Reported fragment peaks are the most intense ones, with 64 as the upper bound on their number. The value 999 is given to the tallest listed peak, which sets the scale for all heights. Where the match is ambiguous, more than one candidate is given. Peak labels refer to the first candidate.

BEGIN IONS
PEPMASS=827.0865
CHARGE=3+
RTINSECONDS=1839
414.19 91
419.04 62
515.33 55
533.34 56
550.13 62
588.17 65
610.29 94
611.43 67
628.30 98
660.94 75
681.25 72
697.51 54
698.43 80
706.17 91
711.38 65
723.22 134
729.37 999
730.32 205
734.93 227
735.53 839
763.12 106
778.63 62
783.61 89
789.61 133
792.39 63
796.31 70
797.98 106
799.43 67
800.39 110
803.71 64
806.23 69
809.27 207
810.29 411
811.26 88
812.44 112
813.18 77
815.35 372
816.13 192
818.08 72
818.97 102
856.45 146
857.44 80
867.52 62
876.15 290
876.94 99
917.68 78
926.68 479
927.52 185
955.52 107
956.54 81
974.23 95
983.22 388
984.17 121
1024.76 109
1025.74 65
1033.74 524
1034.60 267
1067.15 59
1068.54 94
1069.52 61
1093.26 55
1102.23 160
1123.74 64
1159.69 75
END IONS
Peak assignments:
533.34: y5
799.43: y7
856.45: y8
955.52: y9
1068.54: y10
797.98: y14^2
876.15: y16^2
926.68: y17^2
983.22: y18^2
1033.74: y19^2
1102.23: y20^2
735.53: y20^3
414.19: b3
628.30: b5
729.37: b6
763.12: b13^2
812.44: b14^2
1067.15: b19^2
1123.74: b20^2
1024.76: y19-H2O^2
610.29: b5-H2O
711.38: b6-H2O
974.23: b17^2 or y18-H2O^2
730.32: b6+i
857.44: y8+i
956.54: y9+i
1069.52: y10+i
Leading candidate: LYHTLTGVC(+57.02)QHTLVGHEGEISK (99%)
Error: +2.1 ppm
Intensity explained: 57%
Backbone bonds with an ion: 13 of 21
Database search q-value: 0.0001
Precursor neutral mass: 2478.238 Da
Order taken from the database: L1-Y2, G7-V8, C9-T12, H16-E17, G18-E19, S21-K22

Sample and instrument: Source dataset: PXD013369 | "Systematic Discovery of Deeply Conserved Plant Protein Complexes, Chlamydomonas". The sample originates from Chlamydomonas reinhardtii. The sample: run type: fraction series; material: whole cells; fraction: 50. Digestion protease: trypsin. Precursors were fragmented using CID. The fragment scans are low resolution (about ±0.5 m/z).